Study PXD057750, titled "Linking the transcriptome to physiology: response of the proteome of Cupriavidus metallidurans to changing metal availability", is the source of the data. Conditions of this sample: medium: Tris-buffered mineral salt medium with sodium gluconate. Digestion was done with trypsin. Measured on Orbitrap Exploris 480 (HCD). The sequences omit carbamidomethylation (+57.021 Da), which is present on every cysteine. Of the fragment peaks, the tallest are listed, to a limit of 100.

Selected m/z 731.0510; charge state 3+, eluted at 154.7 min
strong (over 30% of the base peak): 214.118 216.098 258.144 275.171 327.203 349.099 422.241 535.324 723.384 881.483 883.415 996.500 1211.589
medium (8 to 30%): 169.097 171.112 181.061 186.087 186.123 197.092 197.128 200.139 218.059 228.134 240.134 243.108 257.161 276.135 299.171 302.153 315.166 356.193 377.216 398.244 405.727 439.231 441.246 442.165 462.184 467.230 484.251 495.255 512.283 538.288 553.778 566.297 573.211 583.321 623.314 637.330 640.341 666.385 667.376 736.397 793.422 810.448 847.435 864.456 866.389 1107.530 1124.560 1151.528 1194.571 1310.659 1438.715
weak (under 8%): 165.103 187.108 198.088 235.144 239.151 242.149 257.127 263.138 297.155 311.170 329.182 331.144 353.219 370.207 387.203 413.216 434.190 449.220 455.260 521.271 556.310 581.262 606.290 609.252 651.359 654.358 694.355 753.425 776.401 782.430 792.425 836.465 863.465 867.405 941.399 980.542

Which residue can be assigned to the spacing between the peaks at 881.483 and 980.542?
The spacing comes out at 99.059. That corresponds to valine (V), residue mass 99.068.

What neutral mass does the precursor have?
2190.131 Da, the result of (m/z minus 1.00728) times 3.

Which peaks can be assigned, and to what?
{"275.171": "y2 +QK", "422.241": "y3 +F", "535.324": "y4 +L", "723.384": "y6 +GM", "883.415": "y7 +C", "996.500": "y8 +L", "1124.560": "y9 +Q", "1211.589": "y10 +S", "1310.659": "y11 +V", "1438.715": "y13 +GA", "776.401": "y14²⁺ +L", "214.118": "b2 +VN", "327.203": "b3 +L", "398.244": "b4 +A", "512.283": "b5 +N", "583.321": "b6 +A", "640.341": "b7 +G", "753.425": "b8 +L", "810.448": "b9 +G", "881.483": "b10 +A", "980.542": "b11 +V", "257.161": "y2-H2O", "258.144": "y2-NH3", "866.389": "y7-NH3", "1107.530": "y9-NH3", "1194.571": "y10-NH3", "197.092": "b2-NH3", "495.255": "b5-NH3", "566.297": "b6-NH3", "623.314": "b7-NH3", "736.397": "b8-NH3", "793.422": "b9-NH3", "863.465": "b10-H2O", "864.456": "b10-NH3", "186.123": "a2", "169.097": "VS-H2O internal", "171.112": "GL internal", "186.087": "AN internal", "187.108": "VS internal", "198.088": "SQ-H2O internal", "200.139": "NL-CO internal", "216.098": "SQ internal", "218.059": "CG internal", "228.134": "NL internal", "242.149": "QL internal", "243.108": "NAG internal", "257.127": "ANA internal", "276.135": "FQ internal", "297.155": "VSQ-H2O internal", "299.171": "NLA internal", "302.153": "GML internal", "311.170": "SQL-H2O internal", "315.166": "VSQ internal", "329.182": "SQL internal", "331.144": "LCG internal", "349.099": "CGM internal", "356.193": "NAGL internal", "370.207": "LANA internal", "413.216": "NLAN internal", "449.220": "GMLF internal", "462.184": "LCGM internal"}

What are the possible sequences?
VNLANAGLGAVSQLCGMLFQK (prob. 0.99)

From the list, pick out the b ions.
b2, b3, b4, b5, b6, b7, b8, b9, b10 and b11.

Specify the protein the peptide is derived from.
Extra-cytoplasmic solute receptor protein (bug, Q1LGF8), residues 225 to 245.